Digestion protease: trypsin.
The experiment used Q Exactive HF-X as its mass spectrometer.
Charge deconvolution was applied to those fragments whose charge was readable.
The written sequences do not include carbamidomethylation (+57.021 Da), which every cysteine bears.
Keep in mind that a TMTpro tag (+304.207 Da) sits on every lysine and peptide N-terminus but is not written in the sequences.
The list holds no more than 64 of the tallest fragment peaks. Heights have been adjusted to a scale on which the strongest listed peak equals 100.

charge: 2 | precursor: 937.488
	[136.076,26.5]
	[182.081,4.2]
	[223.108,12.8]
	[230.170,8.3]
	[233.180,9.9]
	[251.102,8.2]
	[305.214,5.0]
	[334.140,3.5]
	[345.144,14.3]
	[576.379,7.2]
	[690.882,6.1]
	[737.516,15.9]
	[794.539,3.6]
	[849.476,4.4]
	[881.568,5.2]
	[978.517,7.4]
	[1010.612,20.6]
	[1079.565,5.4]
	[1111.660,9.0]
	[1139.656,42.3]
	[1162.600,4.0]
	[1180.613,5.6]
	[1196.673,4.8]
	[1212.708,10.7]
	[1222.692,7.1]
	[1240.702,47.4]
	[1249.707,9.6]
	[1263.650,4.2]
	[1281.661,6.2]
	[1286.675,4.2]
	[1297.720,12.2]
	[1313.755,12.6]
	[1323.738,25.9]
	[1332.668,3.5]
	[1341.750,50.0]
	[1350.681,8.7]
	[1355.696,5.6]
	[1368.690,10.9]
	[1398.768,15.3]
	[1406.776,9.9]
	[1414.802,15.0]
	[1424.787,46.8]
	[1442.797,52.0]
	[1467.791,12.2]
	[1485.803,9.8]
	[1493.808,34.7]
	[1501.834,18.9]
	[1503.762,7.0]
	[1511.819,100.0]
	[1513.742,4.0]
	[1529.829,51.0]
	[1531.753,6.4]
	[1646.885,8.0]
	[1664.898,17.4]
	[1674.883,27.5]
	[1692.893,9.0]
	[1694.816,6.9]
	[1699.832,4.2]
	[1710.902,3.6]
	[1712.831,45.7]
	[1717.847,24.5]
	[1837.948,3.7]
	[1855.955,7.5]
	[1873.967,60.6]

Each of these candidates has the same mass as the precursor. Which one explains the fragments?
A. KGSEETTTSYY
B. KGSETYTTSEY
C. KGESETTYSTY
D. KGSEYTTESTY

Chosen: A (KGSEETTTSYY).

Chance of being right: 99%
Fragment annotation:
  1511.819 b9-H2O
  1873.967 prec
  1442.797 b8
  1529.829 b9
  1341.750 b7
  1240.702 b6
  1424.787 b8-H2O
  1139.656 b5
  1674.883 b10-H2O
  136.076 immonium Y
  1323.738 b7-H2O
  1010.612 b4
  1501.834 a9
  1664.898 a10
  737.516 b1
  1414.802 a8
  345.144 y2
  223.108 internal SY-CO
  1313.755 a7
  1212.708 a6
  1111.660 a5
  1692.893 b10
  251.102 internal SY
  1222.692 b6-H2O
  881.568 b3
  305.214 cleaved tag
  182.081 y1
  794.539 b2